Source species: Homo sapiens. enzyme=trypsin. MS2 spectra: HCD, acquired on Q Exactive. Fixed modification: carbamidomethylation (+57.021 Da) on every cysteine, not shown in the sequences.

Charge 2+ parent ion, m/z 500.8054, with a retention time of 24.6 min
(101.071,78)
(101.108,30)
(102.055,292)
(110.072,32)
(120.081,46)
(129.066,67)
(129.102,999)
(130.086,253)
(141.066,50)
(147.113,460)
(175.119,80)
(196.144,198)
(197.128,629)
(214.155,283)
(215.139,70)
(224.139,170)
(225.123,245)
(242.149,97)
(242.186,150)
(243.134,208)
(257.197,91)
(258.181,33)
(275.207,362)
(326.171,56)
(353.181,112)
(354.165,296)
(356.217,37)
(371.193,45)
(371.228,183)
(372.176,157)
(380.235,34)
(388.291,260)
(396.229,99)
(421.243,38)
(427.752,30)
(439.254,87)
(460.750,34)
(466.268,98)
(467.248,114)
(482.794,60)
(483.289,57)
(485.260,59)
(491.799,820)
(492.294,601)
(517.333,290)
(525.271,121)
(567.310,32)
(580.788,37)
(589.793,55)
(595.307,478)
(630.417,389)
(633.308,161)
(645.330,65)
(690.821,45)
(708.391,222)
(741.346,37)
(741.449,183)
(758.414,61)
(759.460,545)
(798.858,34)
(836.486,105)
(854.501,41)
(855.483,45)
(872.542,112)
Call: QLELEIKK
Assignment confidence: confident, 99%
Mods: none
Chemical formula: C45H81N11O14
Calculated monoisotopic mass: 999.5964 Da
Bonds covered: 7 of 7
Residues whose order the peaks leave open: none
Fragment annotation: 129.102 is y1-H2O | 491.799 is p-H2O++ | 492.294 is p-NH3++ | 759.460 is y6 | 595.307 is b5-H2O | 147.113 is y1 | 630.417 is y5 | 275.207 is y2 | 354.165 is b3-NH3 | 102.055 is imm E | 517.333 is y4 | 214.155 is a2 | 388.291 is y3 | 130.086 is y1-NH3 | 225.123 is b2-NH3 | 708.391 is b6-H2O | 243.134 is internal-LE | 741.449 is y6-H2O | 371.228 is y6-H2O++ | 224.139 is b2-H2O | 372.176 is internal-ELE | 242.186 is internal-IK | 467.248 is b4-NH3 | 872.542 is y7 | 353.181 is b3-H2O | 836.486 is b7-H2O | 466.268 is b4-H2O | 242.149 is b2 | 257.197 is y2-H2O | 101.071 is a1 | 215.139 is internal-LE-CO | 485.260 is internal-LELE | 371.193 is b3 | 854.501 is b7 | 356.217 is internal-LEL | 380.235 is y6++ | 258.181 is y2-NH3 | 427.752 is b7++ | 101.108 is imm K